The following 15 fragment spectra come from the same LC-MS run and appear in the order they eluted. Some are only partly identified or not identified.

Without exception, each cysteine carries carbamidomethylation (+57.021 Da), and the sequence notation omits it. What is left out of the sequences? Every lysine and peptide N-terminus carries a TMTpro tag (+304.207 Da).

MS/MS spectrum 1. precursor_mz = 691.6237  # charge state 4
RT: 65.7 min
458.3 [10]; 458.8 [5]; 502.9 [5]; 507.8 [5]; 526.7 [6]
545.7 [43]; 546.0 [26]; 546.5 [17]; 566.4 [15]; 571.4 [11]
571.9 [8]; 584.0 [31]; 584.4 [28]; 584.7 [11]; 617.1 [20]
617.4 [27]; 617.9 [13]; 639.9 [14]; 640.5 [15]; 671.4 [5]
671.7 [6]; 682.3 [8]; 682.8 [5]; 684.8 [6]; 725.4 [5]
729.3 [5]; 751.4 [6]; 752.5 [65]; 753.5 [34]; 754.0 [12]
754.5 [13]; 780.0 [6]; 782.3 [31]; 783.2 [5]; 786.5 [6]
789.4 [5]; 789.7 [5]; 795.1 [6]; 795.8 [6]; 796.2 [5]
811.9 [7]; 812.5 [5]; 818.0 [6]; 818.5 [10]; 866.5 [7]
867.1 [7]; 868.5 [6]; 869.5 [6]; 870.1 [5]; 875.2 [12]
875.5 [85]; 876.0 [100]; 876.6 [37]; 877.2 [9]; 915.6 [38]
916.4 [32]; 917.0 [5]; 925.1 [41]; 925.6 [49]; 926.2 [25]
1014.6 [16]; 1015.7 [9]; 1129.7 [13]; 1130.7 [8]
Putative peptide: FNWYVN[Deamidated]GAEVHHAQTKPR (prob. 95%)
Modifications: deamidation on N6; Error: +4.3 ppm; Intensity explained: 44%; Precursor neutral mass: 2762.466 Da; Residues whose order the peaks leave open: F1-N2, E9-V10, H12-R18
Interpreted peaks:
  545.7 y12^3
  566.4 b2
  571.4 y7^2
  584.0 y13^3
  617.4 y14^3
  639.9 y8^2
  752.5 b3
  753.5 b3 M+1
  754.0 y10^2
  789.7 y11^2
  811.9 b11^2
  818.0 y12^2
  875.5 y13^2
  915.6 b4
  925.1 y14^2
  1014.6 b5
  1015.7 b5 M+1
  1129.7 b6
  1130.7 b6 M+1

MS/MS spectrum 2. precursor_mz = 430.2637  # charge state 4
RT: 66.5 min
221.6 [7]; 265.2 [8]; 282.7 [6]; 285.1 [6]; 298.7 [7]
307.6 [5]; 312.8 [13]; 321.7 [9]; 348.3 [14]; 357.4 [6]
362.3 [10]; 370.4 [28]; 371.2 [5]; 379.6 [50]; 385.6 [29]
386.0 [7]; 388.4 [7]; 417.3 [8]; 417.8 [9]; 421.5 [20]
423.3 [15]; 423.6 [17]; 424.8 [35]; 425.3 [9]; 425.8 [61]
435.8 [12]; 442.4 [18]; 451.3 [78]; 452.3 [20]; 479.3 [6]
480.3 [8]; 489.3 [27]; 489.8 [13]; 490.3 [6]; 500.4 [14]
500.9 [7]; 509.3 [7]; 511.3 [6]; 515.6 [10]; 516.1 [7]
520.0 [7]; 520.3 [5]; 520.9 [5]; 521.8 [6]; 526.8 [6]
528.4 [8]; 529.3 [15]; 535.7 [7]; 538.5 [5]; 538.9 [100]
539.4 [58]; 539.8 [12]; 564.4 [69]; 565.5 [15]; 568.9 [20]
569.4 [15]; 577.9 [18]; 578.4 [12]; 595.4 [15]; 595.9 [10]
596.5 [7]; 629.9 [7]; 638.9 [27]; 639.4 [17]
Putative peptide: HSLVEFHLK (prob. 99%)
Modifications: only the fixed ones; Error: +4.9 ppm; Intensity explained: 48%; Precursor neutral mass: 1717.026 Da; Residues whose order the peaks leave open: F6-H7
Interpreted peaks:
  321.7 b3^2
  424.8 y4^2
  425.8 parent-H2O^4
  435.8 b5^2
  442.4 b1
  451.3 y1
  452.3 y1 M+1
  489.3 y5^2
  511.3 b2-H2O
  529.3 b2
  538.9 y6^2
  564.4 y2
  565.5 y2 M+1
  577.9 b7^2
  595.4 y7^2
  638.9 y8^2

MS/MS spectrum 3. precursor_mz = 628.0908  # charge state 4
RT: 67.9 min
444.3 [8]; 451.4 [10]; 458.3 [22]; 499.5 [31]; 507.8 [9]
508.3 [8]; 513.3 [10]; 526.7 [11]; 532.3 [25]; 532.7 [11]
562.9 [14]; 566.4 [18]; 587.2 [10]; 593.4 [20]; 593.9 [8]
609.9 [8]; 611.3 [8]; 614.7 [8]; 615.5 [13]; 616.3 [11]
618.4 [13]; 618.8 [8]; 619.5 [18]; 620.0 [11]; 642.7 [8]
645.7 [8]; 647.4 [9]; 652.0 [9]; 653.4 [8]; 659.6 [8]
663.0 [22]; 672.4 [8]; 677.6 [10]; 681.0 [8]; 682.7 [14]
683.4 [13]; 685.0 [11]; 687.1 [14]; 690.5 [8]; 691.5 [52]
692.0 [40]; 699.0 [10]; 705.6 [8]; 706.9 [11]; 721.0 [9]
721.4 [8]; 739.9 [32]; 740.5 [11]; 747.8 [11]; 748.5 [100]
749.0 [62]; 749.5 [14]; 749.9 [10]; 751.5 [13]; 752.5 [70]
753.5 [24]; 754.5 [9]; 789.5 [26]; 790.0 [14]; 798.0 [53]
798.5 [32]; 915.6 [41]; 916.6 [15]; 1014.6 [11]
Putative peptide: FNWYVNGAEVHHAQTK (prob. 99%)
Modifications: only the fixed ones; Error: +7.2 ppm; Intensity explained: 39%; Precursor neutral mass: 2508.334 Da; Residues whose order the peaks leave open: F1-N2, A8-H12, A13-T15
Interpreted peaks:
  451.4 y1
  499.5 y11^3
  566.4 b2
  663.0 y9^2
  691.5 y10^2
  748.5 y11^2
  751.5 y4
  752.5 b3
  753.5 b3 M+1
  798.0 y12^2
  915.6 b4 or b13^2
  1014.6 b5

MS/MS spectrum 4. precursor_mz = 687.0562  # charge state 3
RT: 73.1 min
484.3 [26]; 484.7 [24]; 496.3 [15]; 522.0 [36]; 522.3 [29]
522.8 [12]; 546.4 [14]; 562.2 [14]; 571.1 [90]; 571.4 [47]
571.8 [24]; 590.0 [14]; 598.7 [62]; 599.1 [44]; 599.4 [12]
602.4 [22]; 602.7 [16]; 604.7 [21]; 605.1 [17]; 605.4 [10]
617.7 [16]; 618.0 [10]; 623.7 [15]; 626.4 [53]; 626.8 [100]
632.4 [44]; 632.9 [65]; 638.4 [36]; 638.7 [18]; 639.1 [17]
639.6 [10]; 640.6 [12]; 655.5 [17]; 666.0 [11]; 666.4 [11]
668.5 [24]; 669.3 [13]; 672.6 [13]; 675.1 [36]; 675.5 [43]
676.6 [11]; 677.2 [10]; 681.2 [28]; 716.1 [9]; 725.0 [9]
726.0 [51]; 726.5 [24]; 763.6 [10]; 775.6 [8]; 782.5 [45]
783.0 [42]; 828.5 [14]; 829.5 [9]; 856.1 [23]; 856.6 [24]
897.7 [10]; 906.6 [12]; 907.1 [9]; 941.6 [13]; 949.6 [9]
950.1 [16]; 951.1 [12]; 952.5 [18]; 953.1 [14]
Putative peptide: LQHGYKDIFTTQ (prob. 65%)
Precursor neutral mass: 2058.147 Da
Interpreted peaks:
  496.3 y4
  546.4 b2
  638.4 b11^3
  655.5 a3
  668.5 b6^2
  726.0 b7^2
  782.5 b8^2
  856.1 b9^2
  906.6 b10^2

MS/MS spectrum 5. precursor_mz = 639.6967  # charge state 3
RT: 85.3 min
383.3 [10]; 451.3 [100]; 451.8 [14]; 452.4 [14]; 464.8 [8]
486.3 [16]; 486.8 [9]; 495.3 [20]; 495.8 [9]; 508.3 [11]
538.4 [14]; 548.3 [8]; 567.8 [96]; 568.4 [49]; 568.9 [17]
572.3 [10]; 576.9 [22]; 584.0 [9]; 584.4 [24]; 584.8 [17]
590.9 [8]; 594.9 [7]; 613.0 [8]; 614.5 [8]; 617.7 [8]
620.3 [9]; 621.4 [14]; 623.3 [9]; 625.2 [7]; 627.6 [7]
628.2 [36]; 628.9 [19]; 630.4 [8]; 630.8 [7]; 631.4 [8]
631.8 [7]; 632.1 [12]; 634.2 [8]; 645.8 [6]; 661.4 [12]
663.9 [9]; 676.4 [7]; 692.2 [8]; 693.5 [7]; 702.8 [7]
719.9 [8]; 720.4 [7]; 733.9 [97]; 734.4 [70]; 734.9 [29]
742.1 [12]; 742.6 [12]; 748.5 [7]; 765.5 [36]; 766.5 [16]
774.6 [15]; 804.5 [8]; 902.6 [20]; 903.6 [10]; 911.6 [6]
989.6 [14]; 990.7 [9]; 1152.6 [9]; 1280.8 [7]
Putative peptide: NELLQSYQWK (prob. 99%)
Modifications: only the fixed ones; Error: +1.6 ppm; Intensity explained: 55%; Precursor neutral mass: 1916.068 Da; Residues whose order the peaks leave open: N1-E2
Interpreted peaks:
  383.3 y3^2
  451.3 y1
  451.8 b5^2
  464.8 y4^2
  486.3 b6-H2O^2
  495.3 b6^2
  508.3 y5^2
  548.3 b2
  567.8 b7-H2O^2
  572.3 y6^2
  576.9 b7^2
  628.9 y7^2
  632.1 b8-H2O^2
  661.4 b3
  676.4 y8-H2O^2
  733.9 b9^2
  748.5 y3-NH3
  765.5 y3
  766.5 y3 M+1
  774.6 b4
  902.6 b5
  903.6 b5 M+1
  911.6 y4-NH3
  989.6 b6
  990.7 b6 M+1
  1152.6 b7
  1280.8 b8

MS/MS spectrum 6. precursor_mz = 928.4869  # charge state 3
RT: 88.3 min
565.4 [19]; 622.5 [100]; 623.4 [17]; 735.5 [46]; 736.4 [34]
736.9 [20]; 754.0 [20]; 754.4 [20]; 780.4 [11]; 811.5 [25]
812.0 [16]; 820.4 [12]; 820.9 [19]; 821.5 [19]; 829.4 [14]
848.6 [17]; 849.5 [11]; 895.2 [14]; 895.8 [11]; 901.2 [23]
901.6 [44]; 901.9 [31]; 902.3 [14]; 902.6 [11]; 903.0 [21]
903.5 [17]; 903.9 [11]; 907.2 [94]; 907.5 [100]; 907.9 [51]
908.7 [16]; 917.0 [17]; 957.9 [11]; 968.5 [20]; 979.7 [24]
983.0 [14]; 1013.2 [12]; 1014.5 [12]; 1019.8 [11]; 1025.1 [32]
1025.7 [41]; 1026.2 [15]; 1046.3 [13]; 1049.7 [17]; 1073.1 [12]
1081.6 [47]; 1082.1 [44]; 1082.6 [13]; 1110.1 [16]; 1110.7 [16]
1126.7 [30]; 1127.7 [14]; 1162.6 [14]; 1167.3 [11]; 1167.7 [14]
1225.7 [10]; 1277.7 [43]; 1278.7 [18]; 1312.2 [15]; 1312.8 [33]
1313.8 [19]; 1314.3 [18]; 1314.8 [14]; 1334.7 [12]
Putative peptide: QTWTVQNN[Deamidated]GHSVM[Oxidation]MLLGNK (prob. 85%) / QTWTVQNN[Deamidated]GHSVMM[Oxidation]LLGNK (prob. 10%)
Modifications: deamidation on N8 and oxidation on M13; Error: -0.1 ppm; Intensity explained: 41%; Precursor neutral mass: 2782.439 Da; Residues whose order the peaks leave open: Q1-T4, V5-N7, N18-K19
Interpreted peaks (top candidate):
  565.4 y2
  622.5 y3
  623.4 y3 M+1
  735.5 y4
  754.0 y11^2
  811.5 y12^2
  821.5 b4
  829.4 b12^2
  848.6 y5
  849.5 y5 M+1
  968.5 b14^2
  979.7 y6
  1025.1 b15^2
  1081.6 b16^2
  1110.1 b17^2
  1126.7 y7
  1127.7 y7 M+1
  1162.6 b7
  1167.3 b18^2 or y18-H2O^2
  1225.7 y8
  1277.7 b8
  1278.7 b8 M+1
  1312.8 y9
  1313.8 y9 M+1
  1334.7 b9

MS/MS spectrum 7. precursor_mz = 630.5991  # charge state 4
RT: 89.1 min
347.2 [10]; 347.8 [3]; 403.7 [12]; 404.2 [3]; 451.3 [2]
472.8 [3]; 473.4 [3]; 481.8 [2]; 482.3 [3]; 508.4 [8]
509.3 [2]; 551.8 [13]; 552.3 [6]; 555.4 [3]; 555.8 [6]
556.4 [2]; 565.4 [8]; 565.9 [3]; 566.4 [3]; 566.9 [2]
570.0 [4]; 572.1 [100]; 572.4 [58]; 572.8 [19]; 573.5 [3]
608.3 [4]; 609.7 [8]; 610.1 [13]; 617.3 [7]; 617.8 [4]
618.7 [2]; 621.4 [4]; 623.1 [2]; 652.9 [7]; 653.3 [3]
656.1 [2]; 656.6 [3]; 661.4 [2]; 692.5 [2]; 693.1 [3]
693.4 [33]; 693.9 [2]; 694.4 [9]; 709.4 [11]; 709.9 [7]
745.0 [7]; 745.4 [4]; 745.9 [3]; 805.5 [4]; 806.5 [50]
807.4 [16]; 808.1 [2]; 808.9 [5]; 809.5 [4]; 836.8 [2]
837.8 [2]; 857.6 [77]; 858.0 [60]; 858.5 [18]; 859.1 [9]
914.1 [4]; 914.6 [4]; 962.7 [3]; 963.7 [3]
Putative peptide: PYQLPQALAPHVDFVGGLHR (prob. 90%)
Modifications: only the fixed ones; Error: -3.8 ppm; Intensity explained: 50%; Precursor neutral mass: 2518.367 Da; Residues whose order the peaks leave open: P1-Y2, P5-A7, L8-G16, G17-R20
Interpreted peaks:
  347.2 b3^2
  403.7 b4^2
  482.3 y4
  551.8 b7^2
  565.4 b2
  572.1 y16^3
  610.1 y17^3
  693.4 b3
  709.4 y13^2
  806.5 b4
  807.4 b4 M+1
  857.6 y16^2

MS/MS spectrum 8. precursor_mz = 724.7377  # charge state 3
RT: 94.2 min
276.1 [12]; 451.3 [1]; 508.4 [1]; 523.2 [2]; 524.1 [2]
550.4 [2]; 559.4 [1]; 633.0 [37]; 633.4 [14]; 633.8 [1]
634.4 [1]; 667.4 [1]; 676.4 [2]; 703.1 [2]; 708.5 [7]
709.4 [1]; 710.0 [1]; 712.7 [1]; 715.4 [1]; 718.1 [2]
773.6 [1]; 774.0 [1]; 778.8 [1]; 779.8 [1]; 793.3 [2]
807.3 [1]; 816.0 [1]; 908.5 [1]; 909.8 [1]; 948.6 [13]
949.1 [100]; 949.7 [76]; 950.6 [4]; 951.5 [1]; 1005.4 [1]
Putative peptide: VLNNVESGFSLKPC (prob. 60%)
Precursor neutral mass: 2171.191 Da
Interpreted peaks:
  276.1 y2
  550.4 b8-H2O^2
  633.0 b9^2
  708.5 y3
  709.4 y3 M+1
  949.1 b12^2

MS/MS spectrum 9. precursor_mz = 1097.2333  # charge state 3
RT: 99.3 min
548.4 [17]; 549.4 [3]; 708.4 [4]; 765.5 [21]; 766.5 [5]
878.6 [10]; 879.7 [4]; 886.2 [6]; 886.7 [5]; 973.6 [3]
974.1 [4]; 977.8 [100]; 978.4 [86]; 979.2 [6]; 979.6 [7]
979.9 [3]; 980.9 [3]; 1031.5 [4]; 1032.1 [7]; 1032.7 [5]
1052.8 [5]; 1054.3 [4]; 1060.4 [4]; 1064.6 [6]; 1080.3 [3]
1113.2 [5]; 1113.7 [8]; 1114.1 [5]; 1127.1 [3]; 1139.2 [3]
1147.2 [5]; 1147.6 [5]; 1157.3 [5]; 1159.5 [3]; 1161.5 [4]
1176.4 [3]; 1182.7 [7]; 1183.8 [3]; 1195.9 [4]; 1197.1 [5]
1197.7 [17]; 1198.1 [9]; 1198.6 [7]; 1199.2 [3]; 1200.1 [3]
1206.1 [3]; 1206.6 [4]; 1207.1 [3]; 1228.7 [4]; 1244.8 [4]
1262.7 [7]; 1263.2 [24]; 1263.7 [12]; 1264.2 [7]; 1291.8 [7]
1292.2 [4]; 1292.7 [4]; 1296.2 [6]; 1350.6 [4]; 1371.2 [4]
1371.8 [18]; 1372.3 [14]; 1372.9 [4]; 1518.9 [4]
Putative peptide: EVYIQ[Deamidated]HFTGEYVYQYSVLGCPK (prob. 55%) / EVYIQHFTGEYVYQYSVLGCPK selected as M+1 (prob. 15%) / EVYIQHFTGEYVYQ[Deamidated]YSVLGCPK (prob. 5%)
Precursor neutral mass: 3288.678 Da
Interpreted peaks (top candidate):
  548.4 y2
  549.4 y2 M+1
  708.4 y3
  765.5 y4
  766.5 y4 M+1
  878.6 y5
  879.7 y5 M+1
  886.7 b12^2
  977.8 y6
  1032.1 b14^2
  1064.6 y7
  1113.7 b15^2
  1197.7 b17-H2O^2
  1206.6 b17^2
  1263.2 b18^2
  1291.8 b19^2
  1371.8 b20^2
  1518.9 y10

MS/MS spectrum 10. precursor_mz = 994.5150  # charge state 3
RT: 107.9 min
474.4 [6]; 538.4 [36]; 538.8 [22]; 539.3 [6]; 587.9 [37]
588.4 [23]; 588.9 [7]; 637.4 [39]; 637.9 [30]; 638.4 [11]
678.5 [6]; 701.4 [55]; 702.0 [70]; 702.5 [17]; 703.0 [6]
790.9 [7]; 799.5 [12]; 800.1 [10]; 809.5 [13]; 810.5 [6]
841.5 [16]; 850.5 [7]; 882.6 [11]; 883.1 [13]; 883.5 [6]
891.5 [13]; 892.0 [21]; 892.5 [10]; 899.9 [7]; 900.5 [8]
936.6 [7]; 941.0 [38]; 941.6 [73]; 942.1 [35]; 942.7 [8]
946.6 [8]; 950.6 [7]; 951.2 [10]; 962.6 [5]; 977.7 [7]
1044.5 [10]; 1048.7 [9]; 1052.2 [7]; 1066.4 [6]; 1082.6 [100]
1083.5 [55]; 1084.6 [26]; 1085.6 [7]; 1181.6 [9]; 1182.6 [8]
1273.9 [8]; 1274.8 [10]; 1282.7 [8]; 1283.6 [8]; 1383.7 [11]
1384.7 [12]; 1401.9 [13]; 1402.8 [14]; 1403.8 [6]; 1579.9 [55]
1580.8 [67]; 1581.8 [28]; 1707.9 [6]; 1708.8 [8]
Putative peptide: FILMHEVVQPVTTVPSFMEDNSR selected as M+1 (prob. 50%) / FILMHEVVQPVTTVPSFMEDN[Deamidated]SR (prob. 25%)
Precursor neutral mass: 2980.523 Da (M+1 peak)
Interpreted peaks (top candidate):
  538.4 b6^2
  587.9 b7^2
  637.4 b8^2
  678.5 b3
  701.4 b9^2
  799.5 b11^2
  809.5 b4
  810.5 b4 M+1
  841.5 b12-H2O^2 or b12-NH3^2
  891.5 b13-H2O^2
  900.5 b13^2
  946.6 b5
  1082.6 y9
  1083.5 y9 M+1
  1181.6 y10
  1182.6 y10 M+1
  1273.9 b8
  1282.7 y11
  1283.6 y11 M+1
  1383.7 y12
  1401.9 b9
  1579.9 y14
  1580.8 y14 M+1
  1707.9 y15
  1708.8 y15 M+1

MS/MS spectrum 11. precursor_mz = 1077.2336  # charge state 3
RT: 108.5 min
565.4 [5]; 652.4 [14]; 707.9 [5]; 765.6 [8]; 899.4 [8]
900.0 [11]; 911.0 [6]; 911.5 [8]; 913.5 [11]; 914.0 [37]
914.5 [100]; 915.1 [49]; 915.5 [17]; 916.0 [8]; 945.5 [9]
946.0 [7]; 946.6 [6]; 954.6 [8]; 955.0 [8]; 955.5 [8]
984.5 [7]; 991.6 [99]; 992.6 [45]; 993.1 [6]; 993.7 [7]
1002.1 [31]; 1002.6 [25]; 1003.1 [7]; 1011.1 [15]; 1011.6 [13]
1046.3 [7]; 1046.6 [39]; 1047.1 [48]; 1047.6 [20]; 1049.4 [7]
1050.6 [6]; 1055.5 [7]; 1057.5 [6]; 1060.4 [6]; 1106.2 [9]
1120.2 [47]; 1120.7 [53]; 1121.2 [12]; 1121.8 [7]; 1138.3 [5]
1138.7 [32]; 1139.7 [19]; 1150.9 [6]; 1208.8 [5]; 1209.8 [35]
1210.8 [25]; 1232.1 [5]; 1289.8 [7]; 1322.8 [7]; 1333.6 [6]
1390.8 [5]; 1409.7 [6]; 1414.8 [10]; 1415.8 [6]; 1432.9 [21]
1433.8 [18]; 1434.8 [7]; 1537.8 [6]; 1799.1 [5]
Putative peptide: WHIVDDQSFPYQSIAFPELSNK (prob. 99%)
Modifications: only the fixed ones; Error: +1.5 ppm; Intensity explained: 52%; Precursor neutral mass: 3228.679 Da; Residues whose order the peaks leave open: H2-D5, D6-F9, P10-Y11, P17-E18, N21-K22
Interpreted peaks:
  565.4 y2
  652.4 y3
  765.6 y4
  899.4 y13^2
  911.0 b12^2
  914.0 y21^3
  945.5 b13-H2O^2
  954.6 b13^2
  955.5 b5
  991.6 y6
  992.6 y6 M+1
  1002.1 b14-H2O^2
  1011.1 b14^2
  1046.6 b15^2
  1120.2 b16^2
  1138.3 y17^2
  1138.7 y7
  1139.7 y7 M+1
  1209.8 y8
  1210.8 y8 M+1
  1289.8 b19^2
  1322.8 y9
  1409.7 y10
  1414.8 b9-H2O
  1432.9 b9
  1433.8 b9 M+1
  1537.8 y11

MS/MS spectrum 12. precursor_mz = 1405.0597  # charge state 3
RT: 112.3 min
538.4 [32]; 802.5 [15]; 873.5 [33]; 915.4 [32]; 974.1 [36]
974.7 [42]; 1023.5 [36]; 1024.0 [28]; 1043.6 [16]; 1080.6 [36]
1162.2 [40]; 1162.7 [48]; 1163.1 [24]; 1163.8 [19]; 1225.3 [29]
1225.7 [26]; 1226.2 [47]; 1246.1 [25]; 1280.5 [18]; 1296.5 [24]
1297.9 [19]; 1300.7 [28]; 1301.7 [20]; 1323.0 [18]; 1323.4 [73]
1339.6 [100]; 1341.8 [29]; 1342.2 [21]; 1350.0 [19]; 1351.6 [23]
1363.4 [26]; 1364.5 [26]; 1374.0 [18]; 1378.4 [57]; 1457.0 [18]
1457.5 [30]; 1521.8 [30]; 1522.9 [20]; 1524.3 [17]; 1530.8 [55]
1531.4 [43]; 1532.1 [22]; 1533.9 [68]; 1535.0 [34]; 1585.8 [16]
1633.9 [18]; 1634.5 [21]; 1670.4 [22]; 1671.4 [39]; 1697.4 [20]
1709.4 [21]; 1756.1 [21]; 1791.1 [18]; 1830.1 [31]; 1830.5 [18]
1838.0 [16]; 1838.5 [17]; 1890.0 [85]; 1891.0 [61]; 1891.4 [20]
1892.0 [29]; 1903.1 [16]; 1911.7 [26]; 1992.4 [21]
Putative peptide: SYPFVLSANLHGGSLVVNYPFDDDEQGLATYSK selected as M+1 (prob. 75%) / SYPFVLSANLHGGSLVVN[Deamidated]YPFDDDEQGLATYSK (prob. 5%)
Precursor neutral mass: 4212.157 Da (M+1 peak)
Interpreted peaks (top candidate):
  538.4 y2
  802.5 y4
  873.5 y5
  974.1 b16^2
  1023.5 b17^2
  1043.6 y7
  1080.6 b18^2 or b7-H2O
  1162.2 b19^2
  1300.7 y9
  1301.7 y9 M+1
  1341.8 b22^2
  1457.0 b24^2
  1530.8 y11
  1533.9 b11
  1535.0 b11 M+1
  1670.4 b28^2
  1838.0 b31^2
  1890.0 y14
  1891.0 y14 M+1

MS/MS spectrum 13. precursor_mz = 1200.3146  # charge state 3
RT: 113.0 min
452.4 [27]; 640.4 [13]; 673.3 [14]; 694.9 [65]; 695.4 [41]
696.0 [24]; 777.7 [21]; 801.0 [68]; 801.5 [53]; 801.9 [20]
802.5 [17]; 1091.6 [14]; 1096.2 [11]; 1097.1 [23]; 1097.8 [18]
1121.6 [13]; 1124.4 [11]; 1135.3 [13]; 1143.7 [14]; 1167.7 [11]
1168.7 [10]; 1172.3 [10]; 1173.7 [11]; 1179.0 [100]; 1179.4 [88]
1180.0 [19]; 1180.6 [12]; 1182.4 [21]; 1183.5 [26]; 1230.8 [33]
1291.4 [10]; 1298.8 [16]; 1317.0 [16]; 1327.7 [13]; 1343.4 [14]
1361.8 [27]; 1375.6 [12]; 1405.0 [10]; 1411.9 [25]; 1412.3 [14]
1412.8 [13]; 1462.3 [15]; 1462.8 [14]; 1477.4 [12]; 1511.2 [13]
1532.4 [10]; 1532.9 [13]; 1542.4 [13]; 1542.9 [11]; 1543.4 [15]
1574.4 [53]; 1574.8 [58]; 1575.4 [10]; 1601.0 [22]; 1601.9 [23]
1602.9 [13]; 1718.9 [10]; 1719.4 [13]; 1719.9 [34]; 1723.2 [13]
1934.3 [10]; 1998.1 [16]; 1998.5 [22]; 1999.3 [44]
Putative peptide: not identified
Precursor neutral mass: 3597.922 Da

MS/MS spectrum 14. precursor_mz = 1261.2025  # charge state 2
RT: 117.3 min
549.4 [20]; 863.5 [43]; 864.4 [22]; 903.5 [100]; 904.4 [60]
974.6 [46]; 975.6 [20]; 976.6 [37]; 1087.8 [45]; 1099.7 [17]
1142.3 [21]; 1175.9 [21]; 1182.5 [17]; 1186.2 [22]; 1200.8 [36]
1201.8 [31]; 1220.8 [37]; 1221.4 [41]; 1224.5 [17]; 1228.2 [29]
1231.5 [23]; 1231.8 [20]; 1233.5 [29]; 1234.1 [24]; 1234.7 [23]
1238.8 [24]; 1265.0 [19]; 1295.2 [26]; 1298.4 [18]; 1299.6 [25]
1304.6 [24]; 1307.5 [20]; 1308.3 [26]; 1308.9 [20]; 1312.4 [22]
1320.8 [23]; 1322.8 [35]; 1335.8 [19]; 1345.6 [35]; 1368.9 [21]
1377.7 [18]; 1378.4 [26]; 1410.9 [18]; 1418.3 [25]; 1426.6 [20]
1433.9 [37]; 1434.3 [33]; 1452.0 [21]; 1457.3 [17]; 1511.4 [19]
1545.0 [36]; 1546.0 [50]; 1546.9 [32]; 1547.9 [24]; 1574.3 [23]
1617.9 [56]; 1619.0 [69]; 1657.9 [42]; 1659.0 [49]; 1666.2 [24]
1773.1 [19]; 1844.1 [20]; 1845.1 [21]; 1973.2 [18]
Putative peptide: LMQADLGGTEILAPLQNIYR selected as M+1 (prob. 90%)
Modifications: only the fixed ones; Intensity explained: 44%; Precursor neutral mass: 2520.390 Da (M+1 peak); Residues whose order the peaks leave open: L1-M2, G7-E10, P14-R20
Interpreted peaks:
  549.4 b2
  863.5 b5
  864.4 b5 M+1
  903.5 y7
  904.4 y7 M+1
  974.6 y8
  975.6 y8 M+1
  976.6 b6
  1087.8 y9
  1200.8 y10
  1201.8 y10 M+1
  1320.8 b10
  1433.9 b11
  1545.0 y14
  1617.9 b13
  1619.0 b13 M+1
  1657.9 y15
  1659.0 y15 M+1
  1773.1 y16
  1844.1 y17
  1845.1 y17 M+1

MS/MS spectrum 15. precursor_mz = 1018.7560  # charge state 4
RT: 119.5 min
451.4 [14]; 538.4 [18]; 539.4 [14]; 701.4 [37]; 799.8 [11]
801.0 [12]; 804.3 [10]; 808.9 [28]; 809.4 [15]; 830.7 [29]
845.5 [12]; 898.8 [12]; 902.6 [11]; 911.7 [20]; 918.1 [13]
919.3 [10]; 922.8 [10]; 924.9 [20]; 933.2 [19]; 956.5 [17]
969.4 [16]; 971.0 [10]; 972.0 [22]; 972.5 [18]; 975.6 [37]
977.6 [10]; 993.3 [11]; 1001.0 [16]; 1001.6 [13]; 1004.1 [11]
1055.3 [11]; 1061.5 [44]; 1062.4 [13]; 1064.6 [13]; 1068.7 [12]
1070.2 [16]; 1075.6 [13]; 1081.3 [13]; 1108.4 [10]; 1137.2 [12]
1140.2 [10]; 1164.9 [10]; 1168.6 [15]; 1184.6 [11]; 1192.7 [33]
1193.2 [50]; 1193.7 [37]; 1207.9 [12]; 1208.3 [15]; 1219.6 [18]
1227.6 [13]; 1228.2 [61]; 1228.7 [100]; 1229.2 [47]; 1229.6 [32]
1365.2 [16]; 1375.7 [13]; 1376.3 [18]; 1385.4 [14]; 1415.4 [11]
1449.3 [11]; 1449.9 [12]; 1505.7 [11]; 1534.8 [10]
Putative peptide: SLFFMQWGQIVDHDLDFAPDTELGSSEYSK selected as M+1 (prob. 80%) / SLFFMQWGQ[Deamidated]IVDHDLDFAPDTELGSSEYSK (prob. 5%)
Precursor neutral mass: 4070.995 Da (M+1 peak)
Interpreted peaks (top candidate):
  451.4 y1
  538.4 y2
  701.4 y3
  830.7 y4
  975.6 y15^2
  1061.5 y7
  1062.4 y7 M+1
  1192.7 b17^2
  1227.6 b7-NH3 or y29^3
  1228.2 b18^2
  1375.7 b21-H2O^2
  1449.3 b22^2
  1505.7 b23^2

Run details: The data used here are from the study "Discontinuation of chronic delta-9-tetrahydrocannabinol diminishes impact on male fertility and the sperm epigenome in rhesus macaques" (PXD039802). Sample from Macaca mulatta. Seminal fluid proteins digested on S-Trap micro with trypsin, labelled with TMTpro 18-plex in two plexes with pooled references; 2D reversed-phase fractionation (20 fractions), 140-min LC, Orbitrap Fusion SPS-MS3. Sample conditions: run type: fraction series; material: seminal fluid; mixed conditions: pre-THC, moderate THC, heavy THC and post-discontinuation samples plus pooled reference. The proteins were cleaved with trypsin. Measured on Orbitrap Fusion. Expect fragment mass errors of up to 0.5 m/z.